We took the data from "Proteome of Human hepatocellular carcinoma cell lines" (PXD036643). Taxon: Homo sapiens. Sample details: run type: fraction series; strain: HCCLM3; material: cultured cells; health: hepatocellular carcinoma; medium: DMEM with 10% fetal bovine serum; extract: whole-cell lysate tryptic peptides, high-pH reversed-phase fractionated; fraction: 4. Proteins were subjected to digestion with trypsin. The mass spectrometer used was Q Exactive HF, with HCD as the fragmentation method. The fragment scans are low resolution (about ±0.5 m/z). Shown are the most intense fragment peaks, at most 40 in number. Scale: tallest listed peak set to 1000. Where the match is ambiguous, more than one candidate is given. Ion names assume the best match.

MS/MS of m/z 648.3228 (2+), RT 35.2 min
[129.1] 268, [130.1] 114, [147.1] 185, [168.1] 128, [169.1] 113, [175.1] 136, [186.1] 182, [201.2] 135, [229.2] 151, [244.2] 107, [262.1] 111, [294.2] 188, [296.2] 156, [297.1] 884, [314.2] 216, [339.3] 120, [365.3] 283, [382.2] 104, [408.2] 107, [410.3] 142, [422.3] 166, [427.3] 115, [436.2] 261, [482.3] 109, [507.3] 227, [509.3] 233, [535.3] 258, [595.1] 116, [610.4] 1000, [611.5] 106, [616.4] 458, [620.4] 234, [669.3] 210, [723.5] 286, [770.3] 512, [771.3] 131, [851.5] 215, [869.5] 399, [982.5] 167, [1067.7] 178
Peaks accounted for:
147.1 → y(1)
294.2 → y(2)
365.3 → y(3)
422.3 → y(4)
669.3 → y(6)
770.3 → y(7)
869.5 → y(8)
982.5 → y(9)
186.1 → b(2)
314.2 → b(3)
427.3 → b(4)
129.1 → y(1)-H2O
168.1 → b(2)-H2O
296.2 → b(3)-H2O
297.1 → b(3)-NH3
410.3 → b(4)-NH3
610.4 → b(6)-NH3
509.3 → y(5) or b(5)-NH3
611.5 → b(6)-NH3 13C
771.3 → y(7) 13C
Putative peptide: QGQLVTC[Carbamidomethyl]SGAFK, probability 99%
Molecular formula: C55H90N16O18S; Intensity explained: 62%; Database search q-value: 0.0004; Measured neutral mass: 1294.631 Da; Termini: one end was not made by the enzyme